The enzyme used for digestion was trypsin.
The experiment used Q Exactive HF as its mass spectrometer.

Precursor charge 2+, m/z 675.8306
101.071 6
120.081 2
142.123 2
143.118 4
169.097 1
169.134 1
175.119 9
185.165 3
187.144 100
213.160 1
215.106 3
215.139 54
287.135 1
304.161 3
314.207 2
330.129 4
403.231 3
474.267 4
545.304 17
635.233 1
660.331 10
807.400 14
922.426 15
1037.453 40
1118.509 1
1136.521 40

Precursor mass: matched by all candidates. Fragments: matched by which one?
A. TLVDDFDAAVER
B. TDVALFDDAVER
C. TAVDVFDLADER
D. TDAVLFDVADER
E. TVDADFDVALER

Candidate A: TLVDDFDAAVER.

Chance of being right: 99%
Assigned peaks:
m/z 187.144: a2+
m/z 215.139: b2+
m/z 1037.453: y9+
m/z 1136.521: y10+
m/z 545.304: y5+
m/z 922.426: y8+
m/z 807.400: y7+
m/z 660.331: y6+
m/z 175.119: y1+
m/z 330.129: int VDD
m/z 474.267: y4+
m/z 403.231: y3+
m/z 185.165: int LV-CO
m/z 304.161: y2+
m/z 314.207: b3+
m/z 120.081: imm F
m/z 287.135: y2-NH3+
m/z 1118.509: y10-H2O+
m/z 213.160: int LV